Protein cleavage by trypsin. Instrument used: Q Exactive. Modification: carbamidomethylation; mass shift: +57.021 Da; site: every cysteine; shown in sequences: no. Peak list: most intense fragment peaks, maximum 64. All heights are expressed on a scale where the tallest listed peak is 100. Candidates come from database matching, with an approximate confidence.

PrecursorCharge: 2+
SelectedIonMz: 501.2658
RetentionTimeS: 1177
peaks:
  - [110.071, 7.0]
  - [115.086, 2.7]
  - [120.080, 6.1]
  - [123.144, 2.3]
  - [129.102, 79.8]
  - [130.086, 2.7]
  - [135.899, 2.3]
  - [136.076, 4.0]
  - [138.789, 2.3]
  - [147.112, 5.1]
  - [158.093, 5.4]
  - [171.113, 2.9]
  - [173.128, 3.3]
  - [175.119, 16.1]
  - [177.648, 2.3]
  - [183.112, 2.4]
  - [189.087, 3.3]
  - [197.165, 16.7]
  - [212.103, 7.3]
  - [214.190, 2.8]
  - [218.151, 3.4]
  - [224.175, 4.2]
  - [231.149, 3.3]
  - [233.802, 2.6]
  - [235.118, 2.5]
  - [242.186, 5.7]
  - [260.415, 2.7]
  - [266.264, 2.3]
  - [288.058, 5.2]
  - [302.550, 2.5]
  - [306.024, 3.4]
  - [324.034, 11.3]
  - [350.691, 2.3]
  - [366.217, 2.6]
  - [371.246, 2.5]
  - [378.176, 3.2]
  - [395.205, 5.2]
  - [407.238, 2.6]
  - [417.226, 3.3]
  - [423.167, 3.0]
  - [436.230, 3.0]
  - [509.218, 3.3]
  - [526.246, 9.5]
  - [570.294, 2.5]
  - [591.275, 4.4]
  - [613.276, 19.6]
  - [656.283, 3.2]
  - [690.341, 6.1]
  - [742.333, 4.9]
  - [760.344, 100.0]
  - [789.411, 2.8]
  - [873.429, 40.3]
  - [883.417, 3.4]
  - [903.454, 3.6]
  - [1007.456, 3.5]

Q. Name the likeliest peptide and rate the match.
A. KIFSMGYR
Est. probability: 0.99
Alternative assignments: nothing close

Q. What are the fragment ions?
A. 760.344 [y6], 873.429 [y7], 613.276 [y5], 175.119 [y1], 526.246 [y4], 120.080 [Imm-F], 242.186 [b2], 158.093 [y1-NH3], 395.205 [y3], 742.333 [y6-H2O], 224.175 [b2-H2O], 136.076 [Imm-Y], 509.218 [y4-NH3], 378.176 [y3-NH3], 423.167 [FSMG internal], 214.190 [a2], 371.246 [b3-H2O]

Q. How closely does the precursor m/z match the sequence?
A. The m/z calculates to 501.2655, so the error is +0.6 ppm.

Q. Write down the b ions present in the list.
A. b2.

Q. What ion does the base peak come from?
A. Ion y6 is the peak at m/z 760.344: the last 6 residues (FSMGYR), charge 1+.